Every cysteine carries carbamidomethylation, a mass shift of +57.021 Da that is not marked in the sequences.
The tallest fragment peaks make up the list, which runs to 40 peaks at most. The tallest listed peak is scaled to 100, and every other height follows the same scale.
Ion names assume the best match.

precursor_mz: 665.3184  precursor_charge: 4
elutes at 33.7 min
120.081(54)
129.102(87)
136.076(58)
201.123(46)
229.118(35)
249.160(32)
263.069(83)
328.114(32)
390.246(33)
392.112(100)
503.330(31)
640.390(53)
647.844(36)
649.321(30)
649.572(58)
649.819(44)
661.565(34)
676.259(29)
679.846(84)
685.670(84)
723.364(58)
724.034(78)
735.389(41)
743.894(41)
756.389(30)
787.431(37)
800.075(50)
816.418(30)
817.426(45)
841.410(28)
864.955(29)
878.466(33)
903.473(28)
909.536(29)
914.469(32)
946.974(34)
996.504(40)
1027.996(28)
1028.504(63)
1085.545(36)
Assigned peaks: 390.246 = y3 | 503.330 = y4 | 640.390 = y5 | 679.846 = y12++ | 743.894 = y13++ | 817.426 = y14++ | 1027.996 = y17++ | 685.670 = y17+++ | 723.364 = y18+++ | 756.389 = y19+++ | 263.069 = b2 | 392.112 = b3 | 129.102 = y1-H2O | 647.844 = y12-CH4SO++ | 328.114 = b3-CH4SO | 649.321 = precursor-CH4SO++++ | 201.123 = int(LS) | 229.118 = int(EV) | 120.081 = immonium F | 136.076 = immonium Y | 649.572 = precursor-CH4SO++++ isotope | 649.819 = precursor-CH4SO++++ 2nd isotope | 1028.504 = y17++ isotope
Best match: M(ox)DEVIYEEFKGTGNM(ox)ELHLSRK - strong
PTMs: oxidation on M1 and oxidation on M15
Formula: C114H180N30O39S2
Calculated monoisotopic mass: 2657.2465 Da
Intensity explained: 66%
Cleavages seen: 10 of 21
Species: Escherichia coli
Observed mass: 2657.244 Da
Order taken from the database: M1-D2, Y6-E8, G11-L17, S20-K22

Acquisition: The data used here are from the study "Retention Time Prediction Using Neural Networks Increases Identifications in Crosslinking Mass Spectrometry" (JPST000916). Biological source: Escherichia coli. Recorded for this sample: material: Fanconi anaemia monoubiquitin ligase complex; extract: SCX fractionation; fraction: SCX 25 to 28. Proteins were proteolysed with trypsin. The mass spectrometer was Q Exactive.